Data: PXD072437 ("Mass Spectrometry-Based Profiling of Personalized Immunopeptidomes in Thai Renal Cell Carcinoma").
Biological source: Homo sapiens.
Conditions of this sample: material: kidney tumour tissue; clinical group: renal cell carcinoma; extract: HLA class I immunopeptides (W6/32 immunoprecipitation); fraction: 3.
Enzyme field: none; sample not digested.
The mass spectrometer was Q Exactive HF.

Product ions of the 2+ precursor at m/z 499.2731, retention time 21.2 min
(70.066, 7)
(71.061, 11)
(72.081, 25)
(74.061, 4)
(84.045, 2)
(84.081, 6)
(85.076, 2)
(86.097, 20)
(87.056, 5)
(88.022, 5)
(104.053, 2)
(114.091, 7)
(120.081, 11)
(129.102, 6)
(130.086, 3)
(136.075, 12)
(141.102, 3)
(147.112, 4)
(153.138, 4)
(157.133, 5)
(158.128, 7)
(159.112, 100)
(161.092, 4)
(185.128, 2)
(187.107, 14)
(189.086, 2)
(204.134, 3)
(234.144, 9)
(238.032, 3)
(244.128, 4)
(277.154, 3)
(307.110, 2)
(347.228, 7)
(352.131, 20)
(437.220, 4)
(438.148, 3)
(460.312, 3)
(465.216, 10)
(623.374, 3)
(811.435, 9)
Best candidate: SVGMYLISK
Confidence in the match: secure
Close rivals: none found
Modified residues: none
Mass error: +0.2 ppm
From protein: Asparagine synthetase [glutamine-hydrolyzing] (ASNS, P08243)
Location: 342-350
Measured neutral mass: 996.532 Da
Stretches of unproven order: S1-V2
Explained peaks: [(159.11, "a2"), (72.08, "imm V"), (86.10, "imm L/I"), (352.13, "int GMY"), (187.11, "b2"), (136.08, "imm Y"), (465.22, "int GMYL"), (811.44, "y7"), (234.14, "y2"), (347.23, "y3"), (129.10, "y1-H2O"), (84.08, "imm K-NH3"), (147.11, "y1"), (244.13, "b3"), (623.37, "y5"), (277.15, "int YL"), (460.31, "y4"), (130.09, "y1-NH3"), (104.05, "imm M")]